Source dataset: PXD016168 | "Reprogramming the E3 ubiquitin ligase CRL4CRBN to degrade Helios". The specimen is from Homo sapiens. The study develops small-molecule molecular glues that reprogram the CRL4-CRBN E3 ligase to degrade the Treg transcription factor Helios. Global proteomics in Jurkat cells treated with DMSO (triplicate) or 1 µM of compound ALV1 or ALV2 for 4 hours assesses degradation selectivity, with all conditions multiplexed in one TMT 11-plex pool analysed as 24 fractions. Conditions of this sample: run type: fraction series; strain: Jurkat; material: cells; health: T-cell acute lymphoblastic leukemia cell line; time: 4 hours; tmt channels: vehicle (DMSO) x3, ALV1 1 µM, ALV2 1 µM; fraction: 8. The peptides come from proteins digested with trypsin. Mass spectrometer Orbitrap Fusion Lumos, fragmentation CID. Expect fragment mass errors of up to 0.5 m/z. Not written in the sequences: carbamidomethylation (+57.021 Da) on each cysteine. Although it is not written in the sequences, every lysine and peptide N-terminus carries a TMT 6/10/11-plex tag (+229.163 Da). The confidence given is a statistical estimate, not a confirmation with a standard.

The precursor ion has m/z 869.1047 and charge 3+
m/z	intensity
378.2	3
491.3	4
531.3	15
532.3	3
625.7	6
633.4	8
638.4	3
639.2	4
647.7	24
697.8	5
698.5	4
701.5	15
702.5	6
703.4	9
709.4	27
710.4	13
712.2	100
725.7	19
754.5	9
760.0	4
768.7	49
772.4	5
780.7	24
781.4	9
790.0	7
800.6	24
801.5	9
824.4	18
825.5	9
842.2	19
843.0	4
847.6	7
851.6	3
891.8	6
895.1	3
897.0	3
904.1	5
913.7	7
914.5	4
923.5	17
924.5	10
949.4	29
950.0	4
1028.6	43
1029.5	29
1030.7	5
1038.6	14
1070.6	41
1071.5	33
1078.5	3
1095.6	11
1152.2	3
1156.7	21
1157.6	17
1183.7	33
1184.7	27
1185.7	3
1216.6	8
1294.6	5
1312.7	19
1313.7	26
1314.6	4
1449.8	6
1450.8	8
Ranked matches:
* DADGLVIDQHEIFVDYELER, 0.99
Modifications: only the fixed ones
Elemental formula: C113[13C]4H178N27[15N]O39
Theoretical neutral mass: 2604.2911 Da
Explained intensity: 78%
Backbone bonds with an ion: 14 of 19
From protein: U11/U12 small nuclear ribonucleoprotein 35 kDa protein (SNRNP35, Q16560)
Protein positions: 111-130
Organism: Homo sapiens
Precursor neutral mass: 2604.292 Da
Order taken from the database: A2-D3, G4-L5, Y16-E19
Peak labels: 531.3 -> b3, 532.3 -> b3 iso1, 638.4 -> b10-H2O++, 647.7 -> b10++, 701.5 -> b5, 702.5 -> b5 iso1, 709.4 -> y5, 710.4 -> y5 iso1, 712.2 -> b11++, 725.7 -> y11++, 754.5 -> y19+++, 768.7 -> b12++, 800.6 -> b6, 801.5 -> b6 iso1, 824.4 -> y6, 825.5 -> y6 iso1, 842.2 -> b13++, 891.8 -> b14++, 913.7 -> b7, 914.5 -> b7 iso1, 923.5 -> y7, 924.5 -> y7 iso1, 949.4 -> b15++, 1028.6 -> b8, 1029.5 -> b8 iso1, 1070.6 -> y8, 1071.5 -> y8 iso1, 1156.7 -> b9, 1157.6 -> b9 iso1, 1183.7 -> y9, 1184.7 -> y9 iso1, 1216.6 -> b19++, 1294.6 -> y10-H2O, 1312.7 -> y10, 1449.8 -> y11